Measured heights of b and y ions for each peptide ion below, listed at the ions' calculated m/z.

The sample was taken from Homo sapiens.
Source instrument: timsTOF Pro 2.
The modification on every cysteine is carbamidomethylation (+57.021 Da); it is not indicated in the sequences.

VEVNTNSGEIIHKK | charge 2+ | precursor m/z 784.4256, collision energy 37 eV
229.118	94	b2
275.208	43	y2
412.267	100	y3
525.351	59	y4
638.435	84	y5
744.352	62	b7
801.374	80	b8
824.499	82	y7
911.531	82	y8
1043.500	9	b10
1126.621	62	y10
1240.664	33	y11
1293.643	50	b12
1339.733	68	y12
1421.738	8	b13

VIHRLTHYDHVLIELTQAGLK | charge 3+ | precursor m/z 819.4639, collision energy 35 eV
317.218	52	y3
350.219	64	b3
388.255	64	y4
429.259	93	b7 2+
506.320	48	b4
568.304	88	b9 2+
617.362	63	y6
636.833	89	b10 2+
661.396	67	y12 2+
686.368	88	b11 2+
730.446	52	y7
742.910	70	b12 2+
799.452	100	b13 2+
800.441	97	y14 2+
857.510	24	b7
859.488	50	y8
863.973	75	b14 2+
972.572	80	y9
1020.574	50	b8
1085.656	29	y10
1099.097	25	b19 2+
1122.616	100	y19 2+
1135.601	35	b9
1155.640	57	b20 2+
1184.725	59	y11
1321.784	39	y12

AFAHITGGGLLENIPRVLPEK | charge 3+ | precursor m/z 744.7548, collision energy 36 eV
219.113	24	b2
373.208	94	y3
419.761	24	y7 2+
427.209	72	b4
476.303	25	y8 2+
486.292	28	y4
519.790	18	b11 2+
533.324	26	y9 2+
540.293	30	b5
584.311	54	b12 2+
585.361	25	y5
597.846	32	y10 2+
641.333	30	b13 2+
641.341	22	b6
654.388	36	y11 2+
697.875	29	b14 2+
698.362	17	b7
710.930	44	y12 2+
739.440	22	y13 2+
741.462	36	y6
746.401	26	b15 2+
755.383	30	b8
767.951	45	y14 2+
796.462	41	y15 2+
812.405	20	b9
824.452	28	b16 2+
838.515	100	y7
846.986	70	y16 2+
873.986	34	b17 2+
903.528	48	y17 2+
925.489	34	b10
930.528	21	b18 2+
951.599	23	y8
972.057	19	y18 2+
1007.576	26	y19 2+
1038.573	16	b11
1043.576	30	b20 2+
1065.641	19	y9
1167.616	15	b12
1194.684	21	y10
1281.659	20	b13
1307.768	19	y11
1420.852	11	y12

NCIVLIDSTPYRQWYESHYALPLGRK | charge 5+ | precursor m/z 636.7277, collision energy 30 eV
275.081	24	b2
388.165	38	b3
473.319	29	y4
487.233	37	b4
527.811	57	y9 2+
570.372	79	y5
571.327	47	y10 2+
600.317	100	b5
635.849	29	y11 2+
683.456	28	y6
713.401	19	b6
717.380	51	y12 2+
754.493	41	y7
915.460	21	b8
917.557	4	y8
1113.561	40	b10
1141.648	25	y10

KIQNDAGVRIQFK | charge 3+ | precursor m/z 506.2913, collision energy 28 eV
294.181	41	y2
422.240	19	y3
459.780	86	y8 2+
491.775	47	b9 2+
517.293	37	y9 2+
548.317	42	b10 2+
574.315	32	y10 2+
599.315	59	b5
612.346	100	b11 2+
638.344	30	y11 2+
670.352	18	b6
685.881	38	b12 2+
691.425	21	y5
694.886	43	y12 2+
727.373	25	b7
790.493	8	y6
826.442	29	b8
847.515	27	y7
918.552	34	y8
1033.579	31	y9
1147.622	26	y10
1275.680	23	y11

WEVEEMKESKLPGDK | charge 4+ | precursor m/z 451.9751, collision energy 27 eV
319.161	62	y3
372.716	49	y7 2+
416.214	100	y4
501.285	70	y9 2+
529.298	52	y5
695.340	68	b11 2+
695.848	86	y12 2+
744.425	42	y7
804.323	29	b6
873.468	26	y8

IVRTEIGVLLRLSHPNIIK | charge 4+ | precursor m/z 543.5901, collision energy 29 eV
235.658	15	b4 2+
260.197	24	y2
292.692	81	y5 2+
373.281	32	y3
385.232	74	b7 2+
470.309	35	b4
487.324	32	y4
539.330	53	y9 2+
584.377	64	y5
595.872	65	y10 2+
599.351	33	b5
625.901	32	b11 2+
652.414	55	y11 2+
682.443	47	b12 2+
701.948	48	y12 2+
712.435	43	b6
721.436	28	y6
725.959	57	b13 2+
730.459	99	y13 2+
769.457	42	b7
794.488	100	b14 2+
868.525	32	b8
900.036	30	b16 2+
902.046	51	y16 2+
956.578	42	b17 2+
1303.821	12	y11

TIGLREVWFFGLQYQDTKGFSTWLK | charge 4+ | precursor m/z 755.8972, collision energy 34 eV
260.197	49	y2
272.160	38	b3
385.232	49	b7 2+
446.276	42	y3
478.272	66	b8 2+
534.298	31	y9 2+
653.851	32	b11 2+
670.388	19	b6
710.393	43	b12 2+
737.372	70	y12 2+
769.457	60	b7
781.424	27	y6
801.402	20	y13 2+
838.446	10	y7
857.944	30	y14 2+
886.454	75	y15 2+
955.536	42	b8
959.989	100	y16 2+
977.497	34	b16 2+
1033.523	41	y17 2+
1102.604	36	b9
1126.562	43	y18 2+
1306.694	42	b11
1419.778	26	b12

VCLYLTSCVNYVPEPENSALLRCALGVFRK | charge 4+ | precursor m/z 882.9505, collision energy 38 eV
373.190	19	b3
536.254	26	b4
606.372	11	y5
649.338	18	b5
750.385	14	b6
837.417	13	b7
916.004	14	y16 2+
997.448	18	b8
1029.052	100	y18 2+
1078.586	29	y19 2+
1096.517	17	b9
1160.118	16	y20 2+
1210.559	5	b10
1217.139	13	y21 2+
1373.623	14	b11
1472.691	4	b12

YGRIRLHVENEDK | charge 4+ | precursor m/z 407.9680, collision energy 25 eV
262.140	11	y2
323.693	20	b5 2+
380.235	15	b6 2+
391.182	11	y3
448.764	100	b7 2+
492.243	12	y8 2+
498.299	20	b8 2+
505.225	15	y4
562.820	7	b9 2+
619.841	9	b10 2+
634.268	20	y5
646.378	9	b5
684.363	11	b11 2+
733.336	11	y6
870.395	3	y7

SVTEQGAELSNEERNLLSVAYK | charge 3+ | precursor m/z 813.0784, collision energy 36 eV
288.155	20	b3
310.176	11	y2
340.703	4	y6 2+
381.213	10	y3
417.198	19	b4
454.266	2	y8 2+
480.282	3	y4
532.317	1	y9 2+
545.257	19	b5
567.314	5	y5
596.838	6	y10 2+
602.278	9	b6
661.359	6	y11 2+
673.315	7	b7
680.398	8	y6
718.381	7	y12 2+
761.897	31	y13 2+
765.855	3	b14 2+
793.482	7	y7
802.358	4	b8
818.439	28	y14 2+
822.877	3	b15 2+
879.419	3	b16 2+
882.960	22	y15 2+
907.525	1	y8
915.442	3	b9
918.479	21	y16 2+
935.961	2	b17 2+
946.989	100	y17 2+
1002.474	6	b10
1011.019	71	y18 2+
1029.011	2	b19 2+
1063.626	3	y9
1064.529	2	b20 2+
1075.540	42	y19 2+
1116.517	2	b11
1126.064	84	y20 2+
1146.061	1	b21 2+
1175.598	5	y21 2+
1192.668	2	y10
1245.559	2	b12
1374.602	2	b13
1522.786	2	y13

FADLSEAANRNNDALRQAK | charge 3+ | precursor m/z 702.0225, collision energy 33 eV
219.113	15	b2
308.200	17	y5 2+
334.140	69	b3
343.719	20	y6 2+
447.224	27	b4
502.310	13	y4
515.275	11	y9 2+
534.256	14	b5
593.326	13	y10 2+
615.394	13	y5
650.347	14	y11 2+
663.298	8	b6
685.866	17	y12 2+
686.431	28	y6
709.818	9	b13 2+
721.385	37	y13 2+
734.336	8	b7
745.337	10	b14 2+
785.906	81	y14 2+
801.458	10	y7
805.373	7	b8
829.422	81	y15 2+
879.930	15	b16 2+
885.964	63	y16 2+
915.501	4	y8
919.416	9	b9
943.477	100	y17 2+
943.959	16	b17 2+
978.996	75	y18 2+
979.477	19	b18 2+
1029.544	9	y9
1418.630	7	b13

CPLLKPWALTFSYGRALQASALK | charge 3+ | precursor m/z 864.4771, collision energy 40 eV
371.175	100	b3
418.266	39	y4
484.259	40	b4
540.307	79	b9 2+
589.338	58	y11 2+
612.354	46	b5
730.446	30	y7
931.493	60	b16 2+
942.012	64	y17 2+
990.539	60	y18 2+
1054.586	59	y19 2+
1111.128	43	y20 2+
1131.099	38	b20 2+
1166.617	40	b21 2+
1167.670	17	y21 2+
1223.159	34	b22 2+
1577.818	36	b13